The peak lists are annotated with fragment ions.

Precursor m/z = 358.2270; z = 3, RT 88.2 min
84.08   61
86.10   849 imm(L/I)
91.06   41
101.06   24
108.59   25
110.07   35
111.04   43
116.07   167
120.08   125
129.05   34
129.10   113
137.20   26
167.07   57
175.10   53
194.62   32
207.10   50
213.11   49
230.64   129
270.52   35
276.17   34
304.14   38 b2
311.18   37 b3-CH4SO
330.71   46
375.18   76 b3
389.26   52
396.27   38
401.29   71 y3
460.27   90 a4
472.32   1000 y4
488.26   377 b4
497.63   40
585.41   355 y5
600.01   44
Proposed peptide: M(+15.99)RALLARLL
How sure: confident
Modified residues: oxidation on M1; Chemical formula: C47H89N15O11S; Theoretical neutral mass: 1071.6587 Da; Mass error: +0.5 ppm; Matched intensity: 68%; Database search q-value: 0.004; Taxon: Homo sapiens; Observed mass: 1071.659 Da; Order not shown by the fragments: M1-R2, R7-L9

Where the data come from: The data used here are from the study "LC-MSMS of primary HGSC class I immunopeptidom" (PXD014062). Material from Homo sapiens was analysed. Experimental condition: material: ovarian tumor tissue; clinical group: high-grade serous ovarian carcinoma; extract: MHC class I immunoprecipitated peptides (W6/32). No protease was added before measurement. The instrument in this experiment was Q Exactive HF.